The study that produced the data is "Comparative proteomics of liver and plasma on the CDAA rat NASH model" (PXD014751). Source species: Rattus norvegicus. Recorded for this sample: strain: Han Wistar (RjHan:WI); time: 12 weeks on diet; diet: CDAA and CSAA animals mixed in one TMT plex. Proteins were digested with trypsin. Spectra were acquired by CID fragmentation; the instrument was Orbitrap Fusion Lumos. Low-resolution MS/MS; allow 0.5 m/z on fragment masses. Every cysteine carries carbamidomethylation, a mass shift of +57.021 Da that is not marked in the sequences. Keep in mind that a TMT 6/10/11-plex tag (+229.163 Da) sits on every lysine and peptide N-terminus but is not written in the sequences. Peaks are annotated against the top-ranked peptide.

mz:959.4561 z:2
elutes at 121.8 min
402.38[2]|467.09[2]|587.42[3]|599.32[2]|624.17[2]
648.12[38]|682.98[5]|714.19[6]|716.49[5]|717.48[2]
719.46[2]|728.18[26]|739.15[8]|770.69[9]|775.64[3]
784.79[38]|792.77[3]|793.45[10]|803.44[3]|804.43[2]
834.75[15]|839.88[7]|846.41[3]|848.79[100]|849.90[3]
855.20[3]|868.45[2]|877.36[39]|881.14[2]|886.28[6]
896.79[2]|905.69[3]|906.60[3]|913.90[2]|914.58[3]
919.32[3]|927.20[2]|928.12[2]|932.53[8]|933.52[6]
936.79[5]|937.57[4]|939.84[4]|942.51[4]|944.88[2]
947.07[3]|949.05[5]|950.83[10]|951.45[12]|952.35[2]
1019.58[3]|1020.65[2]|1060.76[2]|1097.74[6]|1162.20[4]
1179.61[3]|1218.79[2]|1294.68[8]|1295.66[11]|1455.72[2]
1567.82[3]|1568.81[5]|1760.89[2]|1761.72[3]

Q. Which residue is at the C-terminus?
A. That is phenylalanine (F).

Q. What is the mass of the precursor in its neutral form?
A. Take the m/z, subtract 1.00728, multiply what remains by 2, and you get 1916.898 Da.

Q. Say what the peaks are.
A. b10++ at 848.79, b11++ at 877.36, b9++ at 784.79, b7++ at 648.12, b8++ at 728.18, b7 at 1294.68, b4 at 932.53, b2 at 716.49, b9 at 1567.82, b1 at 587.42, b6 at 1179.61, b5 at 1019.58, b3 at 803.44, b4-H2O at 914.58, a3 at 775.64, y5 at 624.17, b2 isotope at 717.48, b3 isotope at 804.43, b5 isotope at 1020.65

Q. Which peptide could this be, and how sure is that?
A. KESESCDCLQGF [high]

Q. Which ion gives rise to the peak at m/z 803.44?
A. It is b3 at m/z 803.44: the first 3 residues (KES), charge 1+.

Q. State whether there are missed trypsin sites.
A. Count: 1. Location: after K1.

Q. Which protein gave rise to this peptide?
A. Tubulin beta-2A chain (Tubb2a, P85108), residues 122 to 133 (shared; other genes: 2).

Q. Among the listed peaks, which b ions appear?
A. b1, b2, b3, b4, b5, b6, b7, b8, b9, b10 and b11.